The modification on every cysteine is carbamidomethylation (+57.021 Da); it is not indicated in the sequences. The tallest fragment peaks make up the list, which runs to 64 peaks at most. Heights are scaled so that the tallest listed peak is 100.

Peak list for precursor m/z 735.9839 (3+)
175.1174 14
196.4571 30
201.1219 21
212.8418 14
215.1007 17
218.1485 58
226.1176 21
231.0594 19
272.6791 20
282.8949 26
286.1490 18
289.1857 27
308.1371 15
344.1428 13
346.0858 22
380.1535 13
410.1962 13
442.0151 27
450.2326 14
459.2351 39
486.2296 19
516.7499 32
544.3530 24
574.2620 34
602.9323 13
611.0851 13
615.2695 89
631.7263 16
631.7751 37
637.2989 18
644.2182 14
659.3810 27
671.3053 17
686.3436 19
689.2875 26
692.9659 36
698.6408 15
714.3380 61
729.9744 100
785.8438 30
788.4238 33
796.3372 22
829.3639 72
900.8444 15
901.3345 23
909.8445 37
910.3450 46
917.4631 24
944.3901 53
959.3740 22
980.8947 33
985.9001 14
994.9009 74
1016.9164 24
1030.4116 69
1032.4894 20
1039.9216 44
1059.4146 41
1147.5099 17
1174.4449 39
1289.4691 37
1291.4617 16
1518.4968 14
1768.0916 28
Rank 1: EREAEVDDDDDEEDRVAAK (probable); REEAEVDDDDDEEDRVAAK (outside chance)
PTMs: none
Monoisotopic mass: 2204.9305 Da
Precursor error: -0.3 ppm
Bond coverage: 17 of 18
Taxon: Sparus aurata
Observed mass: 2204.930 Da
Identified fragments (top candidate):
* 218.1485 = y2 +AK
* 289.1857 = y3 +A
* 544.3530 = y5 +RV
* 272.6791 = y5++
* 659.3810 = y6 +D
* 788.4238 = y7 +E
* 917.4631 = y8 +E
* 459.2351 = y8++
* 1032.4894 = y9 +D
* 516.7499 = y9++
* 1147.5099 = y10 +D
* 574.2620 = y10++
* 631.7751 = y11++ +D
* 689.2875 = y12++ +D
* 796.3372 = y14++ +VD
* 692.9659 = y18+++
* 286.1490 = b2 +ER
* 486.2296 = b4 +EA
* 615.2695 = b5 +E
* 308.1371 = b5++
* 714.3380 = b6 +V
* 829.3639 = b7 +D
* 944.3901 = b8 +D
* 1059.4146 = b9 +D
* 1174.4449 = b10 +D
* 1289.4691 = b11 +D
* 909.8445 = b15++
* 959.3740 = b16++ +V
* 994.9009 = b17++ +A
* 1030.4116 = b18++ +A
* 201.1219 = y2-NH3
* 450.2326 = y8-H2O++
* 900.8444 = b15-H2O++
* 901.3345 = b15-NH3++
* 686.3436 = a6
* 729.9744 = p-H2O+++
* 215.1007 = int. VD
* 231.0594 = int. DD
* 344.1428 = int. EVD
* 346.0858 = int. DDD
* 910.3450 = b15++ iso1

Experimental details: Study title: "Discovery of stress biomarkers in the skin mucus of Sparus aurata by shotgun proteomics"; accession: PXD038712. The sample originates from Sparus aurata. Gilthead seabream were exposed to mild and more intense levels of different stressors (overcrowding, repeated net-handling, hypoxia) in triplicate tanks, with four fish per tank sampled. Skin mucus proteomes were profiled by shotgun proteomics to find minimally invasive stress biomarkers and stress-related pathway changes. Conditions of this sample: material: skin mucus; treatment: hypoxia. Digestion: trypsin. Data were collected on Q Exactive.